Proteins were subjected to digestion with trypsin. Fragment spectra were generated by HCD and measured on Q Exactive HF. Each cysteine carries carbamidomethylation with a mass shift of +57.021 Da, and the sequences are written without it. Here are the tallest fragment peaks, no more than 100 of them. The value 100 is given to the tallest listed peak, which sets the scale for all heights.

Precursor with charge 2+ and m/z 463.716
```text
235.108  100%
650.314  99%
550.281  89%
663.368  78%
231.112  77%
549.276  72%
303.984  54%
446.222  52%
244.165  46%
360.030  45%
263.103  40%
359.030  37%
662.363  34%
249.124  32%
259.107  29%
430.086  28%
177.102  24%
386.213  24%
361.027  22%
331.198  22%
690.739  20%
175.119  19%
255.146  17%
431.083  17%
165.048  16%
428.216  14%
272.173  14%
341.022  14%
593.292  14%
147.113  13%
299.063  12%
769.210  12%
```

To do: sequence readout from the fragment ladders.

The neutral mass calculated from the precursor m/z 463.716 and charge 2+ is 925.417 Da.

y series, read from the C-terminus, beginning at water plus a proton (19.018):
y1 147.113: +128.095 = K
y2 244.165: +97.052 = P
y3 331.198: +87.033 = S
y4 446.222: +115.024 = D
y5 593.292: +147.070 = F
y6 650.314: +57.022 = G
From the final y ion to the full peptide (MH+): 276.11 = maybe E + F; order not shown

Together the steps give <gap 276.11>GFDSPK, with each open stretch written as its mass.

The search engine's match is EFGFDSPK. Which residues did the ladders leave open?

Gap 276.11 -> EF (276.111)
Whole peptide: calculated 925.418 Da, measured 925.417.

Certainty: 99%
Fragment annotation: y1 147.113, y2 244.165, a2 249.124, b2-H2O 259.107, y3 331.198, y4-H2O 428.216, y4 446.222, y5 593.292, y6 650.314